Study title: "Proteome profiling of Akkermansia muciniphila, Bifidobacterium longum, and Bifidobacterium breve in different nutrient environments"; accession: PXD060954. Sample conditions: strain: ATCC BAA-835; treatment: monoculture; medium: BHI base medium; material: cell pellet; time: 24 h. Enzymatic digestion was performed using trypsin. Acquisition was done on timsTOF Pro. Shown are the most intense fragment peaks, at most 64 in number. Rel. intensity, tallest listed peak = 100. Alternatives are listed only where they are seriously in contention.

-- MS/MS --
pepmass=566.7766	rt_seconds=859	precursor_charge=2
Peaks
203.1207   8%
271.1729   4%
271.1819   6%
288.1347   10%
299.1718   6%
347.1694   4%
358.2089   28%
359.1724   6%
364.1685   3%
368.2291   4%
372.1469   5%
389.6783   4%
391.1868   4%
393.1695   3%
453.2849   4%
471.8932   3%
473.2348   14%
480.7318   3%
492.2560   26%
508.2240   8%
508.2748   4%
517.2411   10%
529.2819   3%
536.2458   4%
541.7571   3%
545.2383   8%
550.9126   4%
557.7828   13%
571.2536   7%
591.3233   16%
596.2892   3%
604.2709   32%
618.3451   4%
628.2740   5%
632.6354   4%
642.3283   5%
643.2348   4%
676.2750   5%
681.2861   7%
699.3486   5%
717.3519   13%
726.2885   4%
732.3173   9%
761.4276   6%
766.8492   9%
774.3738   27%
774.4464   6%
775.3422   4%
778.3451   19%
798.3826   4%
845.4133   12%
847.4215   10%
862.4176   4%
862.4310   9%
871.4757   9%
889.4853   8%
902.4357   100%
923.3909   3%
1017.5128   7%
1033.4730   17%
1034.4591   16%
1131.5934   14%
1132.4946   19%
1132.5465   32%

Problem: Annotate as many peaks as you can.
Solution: 358.2089: y3 +PNK, 473.2348: y4 +D, 604.2709: y5 +M, 717.3519: y6 +L, 774.3738: y7 +G, 845.4133: y8 +A, 902.4357: y9 +G, 1033.4730: y10 +M, 517.2411: y10^2, 288.1347: b3 +VMG, 359.1724: b4 +A, 529.2819: b6 +GL, 775.3422: b8 +MD, 699.3486: y6-18, 203.1207: a2, 1132.5465: parent, 299.1718: GAGL internal

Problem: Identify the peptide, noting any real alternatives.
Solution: VMGAGLMDPNK, probability 0.99

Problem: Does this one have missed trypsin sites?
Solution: No missed sites.

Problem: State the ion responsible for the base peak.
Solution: That peak, m/z 902.4357, is y9: the last 9 residues (GAGLMDPNK), charge 1+.